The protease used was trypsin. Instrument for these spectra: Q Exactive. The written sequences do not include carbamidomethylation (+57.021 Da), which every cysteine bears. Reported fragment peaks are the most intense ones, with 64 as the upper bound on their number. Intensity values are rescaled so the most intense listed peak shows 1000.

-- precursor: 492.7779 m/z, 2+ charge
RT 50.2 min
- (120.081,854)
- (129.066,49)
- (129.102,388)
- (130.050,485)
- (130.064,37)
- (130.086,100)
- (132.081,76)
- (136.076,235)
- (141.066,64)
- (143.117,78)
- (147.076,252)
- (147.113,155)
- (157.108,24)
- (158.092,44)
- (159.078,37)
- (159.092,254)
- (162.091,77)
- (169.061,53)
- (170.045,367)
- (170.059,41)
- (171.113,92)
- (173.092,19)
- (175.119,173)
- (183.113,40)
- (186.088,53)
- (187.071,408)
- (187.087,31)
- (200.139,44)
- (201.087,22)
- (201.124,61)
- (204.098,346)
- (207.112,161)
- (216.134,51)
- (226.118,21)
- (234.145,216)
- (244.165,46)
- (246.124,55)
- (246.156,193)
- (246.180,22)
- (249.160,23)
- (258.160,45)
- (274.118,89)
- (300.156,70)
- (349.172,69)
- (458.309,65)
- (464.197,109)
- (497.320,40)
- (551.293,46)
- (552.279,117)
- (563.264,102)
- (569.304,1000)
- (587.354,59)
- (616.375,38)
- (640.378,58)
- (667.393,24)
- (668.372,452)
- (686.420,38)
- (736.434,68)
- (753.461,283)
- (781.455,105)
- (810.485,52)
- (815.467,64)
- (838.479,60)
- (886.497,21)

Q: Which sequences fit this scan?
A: RPSLDVIGQ, 0.98

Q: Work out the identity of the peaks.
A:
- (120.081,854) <unknown>
- (129.066,49) <y1-H2O>
- (129.102,388) <unknown>
- (130.050,485) <y1-NH3>
- (130.064,37) <unknown>
- (130.086,100) <unknown>
- (132.081,76) <unknown>
- (136.076,235) <unknown>
- (141.066,64) <unknown>
- (143.117,78) <unknown>
- (147.076,252) <y1>
- (147.113,155) <unknown>
- (157.108,24) <unknown>
- (158.092,44) <unknown>
- (159.078,37) <unknown>
- (159.092,254) <unknown>
- (162.091,77) <unknown>
- (169.061,53) <unknown>
- (170.045,367) <unknown>
- (170.059,41) <unknown>
- (171.113,92) <unknown>
- (173.092,19) <unknown>
- (175.119,173) <unknown>
- (183.113,40) <unknown>
- (186.088,53) <y2-H2O>
- (187.071,408) <y2-NH3>
- (187.087,31) <unknown>
- (200.139,44) <unknown>
- (201.087,22) <unknown>
- (201.124,61) <unknown>
- (204.098,346) <y2>
- (207.112,161) <unknown>
- (216.134,51) <unknown>
- (226.118,21) <unknown>
- (234.145,216) <unknown>
- (244.165,46) <unknown>
- (246.124,55) <unknown>
- (246.156,193) <unknown>
- (246.180,22) <unknown>
- (249.160,23) <unknown>
- (258.160,45) <unknown>
- (274.118,89) <unknown>
- (300.156,70) <y3-NH3>
- (349.172,69) <unknown>
- (458.309,65) <unknown>
- (464.197,109) <unknown>
- (497.320,40) <unknown>
- (551.293,46) <b5-H2O>
- (552.279,117) <b5-NH3>
- (563.264,102) <unknown>
- (569.304,1000) <b5>
- (587.354,59) <unknown>
- (616.375,38) <unknown>
- (640.378,58) <a6>
- (667.393,24) <unknown>
- (668.372,452) <b6>
- (686.420,38) <unknown>
- (736.434,68) <unknown>
- (753.461,283) <a7>
- (781.455,105) <b7>
- (810.485,52) <a8>
- (815.467,64) <unknown>
- (838.479,60) <b8>
- (886.497,21) <unknown>

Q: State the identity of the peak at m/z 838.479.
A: m/z 838.479, ion b8, the first 8 residues (RPSLDVIG), charge 1+.